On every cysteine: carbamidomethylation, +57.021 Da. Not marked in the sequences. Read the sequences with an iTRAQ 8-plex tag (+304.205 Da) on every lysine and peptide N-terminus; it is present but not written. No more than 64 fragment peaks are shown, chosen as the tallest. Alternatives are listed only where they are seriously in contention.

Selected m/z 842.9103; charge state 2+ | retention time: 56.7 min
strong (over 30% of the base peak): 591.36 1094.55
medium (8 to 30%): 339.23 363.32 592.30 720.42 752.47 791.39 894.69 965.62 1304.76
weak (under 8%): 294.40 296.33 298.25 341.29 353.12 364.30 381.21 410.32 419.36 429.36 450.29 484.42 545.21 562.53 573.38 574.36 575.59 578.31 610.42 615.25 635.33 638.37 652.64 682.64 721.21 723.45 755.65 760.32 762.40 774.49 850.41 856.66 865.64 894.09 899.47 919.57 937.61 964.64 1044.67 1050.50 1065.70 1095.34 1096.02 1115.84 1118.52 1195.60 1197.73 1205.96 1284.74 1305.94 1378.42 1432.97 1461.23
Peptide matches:
1. NSECVAEPIQAY, 0.99
Elemental formula: C65[13C]7H113N18[15N]O25S
Monoisotopic mass: 1683.8081 Da
Backbone bonds with an ion: 6 of 11
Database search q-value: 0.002
Specificity: one end was not made by the enzyme
Order not fixed by the main ion series: N1-E3, C4-V5, P8-I9, A11-Y12
Assignments: b(7) 1094.55, y(5) 591.36, b(6) 965.62, b(9) 1304.76, b(5) 894.69, y(6) 720.42, y(7) 791.39, y(3)-18 363.32, y(5) isotope 592.30, b(10) 1432.97, y(5)-17 574.36, y(3) 381.21, y(9) 1050.50, b(3) 635.33, a(6) 937.61, y(5)-18 573.38, b(9) isotope 1305.94

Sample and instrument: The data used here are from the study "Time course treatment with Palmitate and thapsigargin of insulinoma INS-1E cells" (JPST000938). Taxonomy: Rattus rattus. Experimental condition: material: INS-1E insulinoma cells; strain: INS-1E. The enzyme used for digestion was trypsin. Instrument: LTQ Orbitrap Velos; fragmentation: CID. Expect fragment mass errors of up to 0.5 m/z.